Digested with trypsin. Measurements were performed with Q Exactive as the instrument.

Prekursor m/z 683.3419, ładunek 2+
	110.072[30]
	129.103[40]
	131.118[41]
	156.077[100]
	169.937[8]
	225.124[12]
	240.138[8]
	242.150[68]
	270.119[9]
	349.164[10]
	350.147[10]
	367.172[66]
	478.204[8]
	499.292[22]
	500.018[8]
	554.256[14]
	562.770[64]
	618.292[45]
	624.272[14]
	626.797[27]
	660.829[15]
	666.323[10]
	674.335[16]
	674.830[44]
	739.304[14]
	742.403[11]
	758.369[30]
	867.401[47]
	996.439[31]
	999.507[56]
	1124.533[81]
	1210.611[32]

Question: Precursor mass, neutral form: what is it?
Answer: Take the m/z, subtract 1.00728, multiply what remains by 2, and you get 1364.669 Da.

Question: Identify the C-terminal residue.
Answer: Residue: histidine (H).

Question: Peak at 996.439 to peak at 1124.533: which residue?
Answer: A gap of 128.094 fits lysine (K), residue mass 128.095.

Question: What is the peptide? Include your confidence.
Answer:
1. IQKEKDQEPNH (0.99)

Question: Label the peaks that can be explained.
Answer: 110.072: Imm-H, 156.077: y1, 225.124: b2-NH3, 242.150: b2, 270.119: y2, 349.164: y3-H2O, 350.147: y3-NH3, 367.172: y3, 478.204: y4-H2O, 499.292: b4, 554.256: y9-NH3^2, 562.770: y9^2, 618.292: y10-NH3^2, 624.272: y5, 626.797: y10^2, 674.335: p-H2O^2, 674.830: p-NH3^2, 739.304: y6, 742.403: b6, 867.401: y7, 996.439: y8, 999.507: b8, 1124.533: y9, 1210.611: b10

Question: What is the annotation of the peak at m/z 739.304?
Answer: The signal at m/z 739.304 is annotated y6: the last 6 residues (DQEPNH), charge 1+.

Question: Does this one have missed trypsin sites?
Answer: 2 altogether: after K3 and K5.